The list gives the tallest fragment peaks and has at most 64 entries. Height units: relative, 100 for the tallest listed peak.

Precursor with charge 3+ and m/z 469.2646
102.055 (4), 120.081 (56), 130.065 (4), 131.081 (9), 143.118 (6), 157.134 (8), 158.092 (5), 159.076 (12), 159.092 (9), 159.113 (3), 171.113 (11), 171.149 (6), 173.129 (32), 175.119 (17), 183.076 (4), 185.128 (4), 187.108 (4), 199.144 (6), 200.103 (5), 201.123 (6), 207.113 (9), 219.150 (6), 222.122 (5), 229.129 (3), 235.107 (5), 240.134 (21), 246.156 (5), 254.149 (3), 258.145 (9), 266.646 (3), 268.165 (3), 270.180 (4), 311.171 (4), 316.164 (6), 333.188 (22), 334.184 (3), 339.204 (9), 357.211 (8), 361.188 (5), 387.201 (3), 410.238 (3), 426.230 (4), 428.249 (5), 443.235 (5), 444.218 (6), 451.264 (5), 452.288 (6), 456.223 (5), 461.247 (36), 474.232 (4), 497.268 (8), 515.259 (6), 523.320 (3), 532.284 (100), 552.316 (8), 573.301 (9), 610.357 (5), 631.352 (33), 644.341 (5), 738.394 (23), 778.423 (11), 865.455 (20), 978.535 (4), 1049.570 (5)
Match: ASVVALSFVAQSAR
Probability correct: 99%
Mods: none
Elemental formula: C62H104N18O19
Calculated mass: 1404.7725 Da
Error: -0.4 ppm
From protein: Putative citrate synthase 2 (FRAAL0109, Q0RUF1)
Residues: 114-127
Protein's organism: Frankia alni
Observed mass: 1404.772 Da
Residues the ladder does not order: A1-S2
Peak annotations: {"532.284": "y5", "120.081": "immonium F", "461.247": "y4", "631.352": "y6", "333.188": "y3", "240.134": "b3-H2O", "865.455": "y8", "175.119": "y1", "159.076": "b2", "778.423": "y7", "171.113": "internal VA", "131.081": "a2", "339.204": "b4-H2O", "258.145": "b3", "207.113": "internal SF-CO", "157.134": "internal AL-CO", "357.211": "b4", "199.144": "internal VV", "143.118": "internal VA-CO", "171.149": "internal VV-CO", "444.218": "y4-NH3", "316.164": "y3-NH3", "515.259": "y5-NH3", "200.103": "internal AQ", "235.107": "internal SF", "222.122": "y4-H2O++", "1049.570": "y10", "428.249": "b5", "610.357": "b7-H2O", "158.092": "y1-NH3", "443.235": "y4-H2O", "246.156": "y2", "270.180": "internal VVA", "978.535": "y9", "185.128": "internal AL", "187.108": "internal SV", "229.129": "y2-NH3", "159.113": "internal SV-CO", "266.646": "y5++", "410.238": "b5-H2O", "523.320": "b6-H2O"}
Probable second peptide in the scan: SIWTYLR (2+, m/z 469.76): b2 201.123, b3 387.201, y3 451.264, y4 552.316, y5 738.394

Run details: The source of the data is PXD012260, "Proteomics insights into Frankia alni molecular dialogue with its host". The sample was taken from Frankia alni ACN14a. Sample details: strain: ACN14a. Digestion was done with trypsin. Instrument used: Q Exactive.